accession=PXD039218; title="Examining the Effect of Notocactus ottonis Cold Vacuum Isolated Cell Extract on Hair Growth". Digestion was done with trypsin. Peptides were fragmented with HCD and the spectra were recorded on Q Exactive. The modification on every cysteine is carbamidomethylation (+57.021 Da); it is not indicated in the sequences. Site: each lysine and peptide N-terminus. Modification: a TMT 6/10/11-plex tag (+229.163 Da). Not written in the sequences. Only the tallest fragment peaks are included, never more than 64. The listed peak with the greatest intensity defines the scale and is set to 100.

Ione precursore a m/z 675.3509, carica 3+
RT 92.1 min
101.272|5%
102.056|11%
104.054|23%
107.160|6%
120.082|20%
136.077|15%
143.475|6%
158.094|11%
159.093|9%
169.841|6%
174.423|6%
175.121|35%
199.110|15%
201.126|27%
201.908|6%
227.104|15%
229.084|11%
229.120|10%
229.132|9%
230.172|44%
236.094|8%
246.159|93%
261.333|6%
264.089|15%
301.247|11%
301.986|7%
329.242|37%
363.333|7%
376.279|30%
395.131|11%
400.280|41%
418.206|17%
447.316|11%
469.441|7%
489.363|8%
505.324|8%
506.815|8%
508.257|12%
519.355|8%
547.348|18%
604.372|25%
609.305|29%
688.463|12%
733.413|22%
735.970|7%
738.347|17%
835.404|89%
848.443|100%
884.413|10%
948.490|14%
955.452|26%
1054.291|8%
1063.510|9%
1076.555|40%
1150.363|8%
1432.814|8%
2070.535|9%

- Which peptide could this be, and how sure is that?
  {"VAFGEDIDLPETFDAR": "99%"}

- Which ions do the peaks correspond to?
  102.056 -> imm. E; 120.082 -> imm. F; 158.094 -> y1-NH3; 175.121 -> y1; 199.110 -> int PE-CO; 201.126 -> int DI-CO; 227.104 -> int PE; 229.120 -> int DI; 229.132 -> y2-NH3; 230.172 -> tag ion; 246.159 -> y2; 301.247 -> a1; 329.242 -> b1; 400.280 -> b2; 418.206 -> y7^2; 508.257 -> y4; 519.355 -> a3; 547.348 -> b3; 604.372 -> b4; 609.305 -> y5; 733.413 -> b5; 738.347 -> y6; 835.404 -> y7; 848.443 -> b6; 948.490 -> y8; 1063.510 -> y9; 1076.555 -> b8

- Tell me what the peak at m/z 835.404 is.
  The signal at m/z 835.404 is annotated y7: the last 7 residues (PETFDAR), charge 1+.

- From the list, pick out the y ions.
  y1, y2, y4, y5, y6, y7, y8 and y9.